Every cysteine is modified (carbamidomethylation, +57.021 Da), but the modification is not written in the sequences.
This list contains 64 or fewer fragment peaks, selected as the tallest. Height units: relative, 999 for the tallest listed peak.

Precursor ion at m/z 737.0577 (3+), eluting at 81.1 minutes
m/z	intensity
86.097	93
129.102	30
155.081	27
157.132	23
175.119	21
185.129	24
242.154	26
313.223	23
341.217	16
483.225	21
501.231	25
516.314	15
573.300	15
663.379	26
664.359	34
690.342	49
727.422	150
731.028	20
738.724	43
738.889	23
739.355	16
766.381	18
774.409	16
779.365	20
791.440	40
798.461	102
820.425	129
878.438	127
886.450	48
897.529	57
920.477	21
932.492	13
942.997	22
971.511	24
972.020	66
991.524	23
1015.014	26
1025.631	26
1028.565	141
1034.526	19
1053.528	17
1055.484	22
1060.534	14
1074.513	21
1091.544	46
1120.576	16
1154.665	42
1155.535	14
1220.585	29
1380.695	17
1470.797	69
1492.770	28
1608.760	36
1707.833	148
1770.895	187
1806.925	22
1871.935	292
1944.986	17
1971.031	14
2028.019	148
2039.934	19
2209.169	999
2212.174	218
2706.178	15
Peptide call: GPLGNTETDAVEKVAPGVIWR
Assignment confidence: good, 90%
Could also be: none
Modified residues: none | Molecular formula: C98H157N27O31 | Precursor error: -1.2 ppm | Matched intensity: 38% | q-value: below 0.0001 | Source protein: ATP synthase subunit alpha (atpA, Q3K439) | Position in protein: 120-140
Annotation: 2209.169 prec, 727.422 y6, 798.461 y7, 86.097 imm(L/I), 897.529 y8, 1154.665 y10, 155.081 b2, 1025.631 y9, 971.511 y18^2+, 942.997 y17^2+, 175.119 y1
Probably mixed in: ALGVTMFLPEEDRYSLSKR, charge 3, m/z 738.05; its peaks: 185.129 b2, 341.217 b4, 1492.770 y12, 1871.935 y15, 2028.019 y17

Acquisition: Sample from Pseudomonas fluorescens. Recorded for this sample: material: cells; medium: BHI broth; time: 24 h growth; extract: whole-cell lysate, tryptic digest. Digestion was done with trypsin. Acquisition instrument: TripleTOF 6600.